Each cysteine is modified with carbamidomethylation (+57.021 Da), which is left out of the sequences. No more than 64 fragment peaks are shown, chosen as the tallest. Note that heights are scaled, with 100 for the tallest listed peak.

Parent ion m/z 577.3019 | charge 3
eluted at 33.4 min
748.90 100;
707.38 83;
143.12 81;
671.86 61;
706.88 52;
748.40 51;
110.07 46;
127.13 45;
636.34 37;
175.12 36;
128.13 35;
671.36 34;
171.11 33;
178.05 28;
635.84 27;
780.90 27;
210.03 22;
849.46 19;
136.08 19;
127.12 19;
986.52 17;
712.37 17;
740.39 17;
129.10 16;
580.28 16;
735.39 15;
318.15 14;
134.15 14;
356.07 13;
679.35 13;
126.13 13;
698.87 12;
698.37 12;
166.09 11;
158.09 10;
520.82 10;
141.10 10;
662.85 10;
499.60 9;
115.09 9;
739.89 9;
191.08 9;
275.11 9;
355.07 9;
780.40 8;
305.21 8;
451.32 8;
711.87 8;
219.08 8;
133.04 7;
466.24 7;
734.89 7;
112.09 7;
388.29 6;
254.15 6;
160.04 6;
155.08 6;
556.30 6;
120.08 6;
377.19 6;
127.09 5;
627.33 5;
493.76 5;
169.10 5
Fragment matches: {"y_14++ M+1": 707.38, "a_2": 143.12, "y_14++": 706.88, "y_15-CH4SO++": 748.40, "H immonium": 110.07, "y_12++ M+1": 636.34, "y_1": 175.12, "y_13++": 671.36, "b_2": 171.11, "y_12++": 635.84, "y_8": 849.46, "Y immonium": 136.08, "y_9": 986.52, "y_5": 580.28, "b_3": 318.15, "y_6": 679.35, "y_14-NH3++ M+1": 698.87, "y_14-NH3++": 698.37, "y_1-NH3": 158.09, "y_13-NH3++": 662.85, "y_15++": 780.40, "y_4": 466.24, "R-NH3 immonium": 112.09, "b_3-CH4SO": 254.15, "y_3-H2O": 377.19, "y_12-NH3++": 627.33, "y_9++": 493.76}
Possible sequences:
  AVM[Oxidation]AAGARHGLVNAGYR (very high)
Formula: C73H120N26O21S | Precursor mass error: -0.2 ppm | Backbone bonds with an ion: 10 of 16 | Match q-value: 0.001 | Neutral mass: 1728.884 Da | Order taken from the database: A1-V2, G6-R8, G10-L11, A14-Y16

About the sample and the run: Organisms in this study: Acyrthosiphon pisum and Mus musculus. Sample conditions: material: tissue membrane protein fraction (pooled TMT mix of six tissues); tmt channels: kidney, heart, brain, liver, brown adipose tissue, white adipose tissue (2 replicates each), tissue mixture; extract: SDC-ACE enriched de-palmitoylated peptides; method: TMTpro labelling, high pH RP fractionation, Orbitrap Exploris 480, HCD; fraction: high pH fraction 02. The proteins were cleaved with trypsin. Fragmented using HCD.